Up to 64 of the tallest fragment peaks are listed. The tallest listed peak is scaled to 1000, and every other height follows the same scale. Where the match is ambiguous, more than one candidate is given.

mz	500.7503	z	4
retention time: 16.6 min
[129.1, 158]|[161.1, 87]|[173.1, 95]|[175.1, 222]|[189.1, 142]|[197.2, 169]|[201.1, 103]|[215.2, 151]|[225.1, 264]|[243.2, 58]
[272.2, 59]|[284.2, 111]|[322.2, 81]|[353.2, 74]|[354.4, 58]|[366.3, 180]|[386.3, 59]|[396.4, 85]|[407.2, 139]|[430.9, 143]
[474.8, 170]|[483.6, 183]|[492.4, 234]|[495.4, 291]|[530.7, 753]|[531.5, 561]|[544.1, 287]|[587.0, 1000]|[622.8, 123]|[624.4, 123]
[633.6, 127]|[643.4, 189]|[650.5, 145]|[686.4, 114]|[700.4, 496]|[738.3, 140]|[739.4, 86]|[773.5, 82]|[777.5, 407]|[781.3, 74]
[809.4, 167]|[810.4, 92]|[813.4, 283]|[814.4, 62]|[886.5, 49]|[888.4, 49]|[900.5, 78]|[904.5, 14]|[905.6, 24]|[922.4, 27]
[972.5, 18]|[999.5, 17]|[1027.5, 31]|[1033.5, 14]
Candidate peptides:
1) ELQDRNALAEEAREAER (prob. 99%)
Modified residues: none | Elemental formula: C80H134N28O32 | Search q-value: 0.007 | Protein's organism: Mus musculus | Order not shown by the fragments: E1-L2, D4-N6, A7-L8, A12-E14, A15-E16
Annotated peaks: 175.1 y1, 215.2 a2, 225.1 b2-H2O, 243.2 b2, 353.2 b3-H2O, 366.3 y6(2+), 430.9 y7(2+), 495.4 y8(2+), 530.7 y9(2+), 544.1 y14(3+), 587.0 y15(3+) or y10(2+), 622.8 y11(2+), 624.4 y16(3+) or b5-H2O, 643.4 y5-NH3, 738.3 b6-H2O, 809.4 b7-H2O, 813.4 b14(2+), 922.4 b8-H2O

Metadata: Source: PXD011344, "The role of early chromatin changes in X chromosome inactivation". The sample was taken from Mus musculus. Experimental condition: strain: TX1072 female embryonic stem cell line or derived clone; material: embryonic stem cell nuclear extract; extract: anti-FLAG immunoprecipitation, on-bead digest. Cleavage enzyme: trypsin. MS/MS on Orbitrap Fusion, fragmentation by HCD. Fragments were measured at unit resolution, so match them within 0.5 m/z.